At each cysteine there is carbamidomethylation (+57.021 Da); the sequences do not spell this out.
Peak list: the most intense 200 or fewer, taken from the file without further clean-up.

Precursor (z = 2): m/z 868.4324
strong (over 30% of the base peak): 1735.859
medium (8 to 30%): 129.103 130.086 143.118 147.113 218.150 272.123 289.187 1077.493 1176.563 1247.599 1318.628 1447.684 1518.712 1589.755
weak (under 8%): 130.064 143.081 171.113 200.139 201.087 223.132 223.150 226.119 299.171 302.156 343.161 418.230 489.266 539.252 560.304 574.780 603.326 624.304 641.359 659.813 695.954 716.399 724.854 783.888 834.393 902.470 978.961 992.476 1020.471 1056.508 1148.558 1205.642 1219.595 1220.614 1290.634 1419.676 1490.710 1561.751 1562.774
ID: AVMNDRFWGVAAEAAK
P(correct): 0.99
Modifications: none | Monoisotopic mass: 1734.8512 Da | Intensity explained: 95% | Bonds covered: 12 of 15 | From protein: Putative membrane alanyl aminopeptidase (NVIE_018390, A0A060HHL3) | Species: Nitrososphaera viennensis | Order taken from the database: A1-V2, N4-D5, R6-F7
Identified fragments: 1735.859: precursor, 147.113: y1, 1176.563: b10, 218.150: y2, 1447.684: b13, 129.103: y1-H2O, 289.187: y3, 1589.755: b15, 1518.712: b14, 130.086: y1-NH3, 143.118: a2, 1318.628: b12, 1247.599: b11, 1077.493: b9, 272.123: internal-AAE, 489.266: y5, 560.304: y6, 624.304: b11++, 418.230: y4, 1020.471: b8, 201.087: internal-AE, 171.113: b2, 716.399: y8, 200.139: y2-H2O, 1561.751: a15, 343.161: internal-AAEA, 539.252: b9++, 1419.676: a13, 143.081: internal-AA, 603.326: y11++, 1290.634: a12, 299.171: internal-GVAA, 992.476: a8, 834.393: b7, 1205.642: y11, 302.156: b3, 902.470: y9, 641.359: y7-H2O

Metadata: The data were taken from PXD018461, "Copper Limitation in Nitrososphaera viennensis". The sample originates from Nitrososphaera viennensis EN76. The sample: strain: EN76; material: cells; treatment: copper limitation (TETA chelator); time: 13 days; extract: TRIzol protein extract. Digested with trypsin. MS/MS acquired on Q Exactive Plus. Where isotope peaks gave a fragment's charge, it was converted to its singly charged m/z.